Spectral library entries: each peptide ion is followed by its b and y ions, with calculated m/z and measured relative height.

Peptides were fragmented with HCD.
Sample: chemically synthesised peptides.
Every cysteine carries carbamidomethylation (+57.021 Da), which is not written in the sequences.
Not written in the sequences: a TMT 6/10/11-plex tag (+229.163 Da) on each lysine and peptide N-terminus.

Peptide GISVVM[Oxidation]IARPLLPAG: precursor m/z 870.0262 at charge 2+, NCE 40
147.076, 20 [y2]
244.129, 769 [y3]
287.192, 999 [b1]
357.213, 130 [y4]
400.276, 649 [b2]
487.308, 969 [b3]
567.350, 90 [y6]
586.376, 929 [b4]
586.855, 30 [b9(2+)]
685.445, 729 [b5]
691.923, 20 [b11(2+)]
723.451, 80 [y7]
794.488, 170 [y8]
832.480, 150 [b6]
907.572, 180 [y9]
945.564, 30 [b7]

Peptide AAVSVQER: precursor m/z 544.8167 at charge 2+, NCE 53
175.119, 999 [y1]
301.207, 569 [b1]
304.162, 130 [y2]
372.244, 869 [b2]
432.220, 70 [y3]
471.313, 739 [b3]
531.289, 40 [y4]
558.345, 699 [b4]
618.321, 80 [y5]
657.413, 50 [b5]
717.389, 30 [y6]
788.426, 40 [y7]

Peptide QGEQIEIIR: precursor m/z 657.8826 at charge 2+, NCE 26
175.119, 829 [y1]
288.203, 70 [y2]
358.229, 430 [b1]
401.287, 519 [y3]
415.250, 30 [b2]
530.330, 60 [y4]
544.293, 320 [b3]
672.351, 300 [b4]
771.472, 260 [y6]
785.435, 240 [b5]
900.515, 80 [y7]
914.478, 999 [b6]
957.536, 549 [y8]
1027.562, 579 [b7]
1140.646, 529 [b8]

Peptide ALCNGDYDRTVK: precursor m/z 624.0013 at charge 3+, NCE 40
301.207, 579 [b1]
366.750, 589 [y4(2+)]
376.276, 999 [y1]
414.291, 450 [b2]
475.344, 290 [y2]
505.795, 729 [y6(2+)]
574.322, 190 [b3]
576.392, 519 [y3]
591.819, 50 [y8(2+)]
647.806, 110 [b9(2+)]
648.841, 50 [y9(2+)]
688.365, 120 [b4]
728.856, 140 [y10(2+)]
745.386, 100 [b5]
785.398, 130 [y11(2+)]
860.413, 699 [b6]
1010.583, 50 [y6]
1138.504, 200 [b8]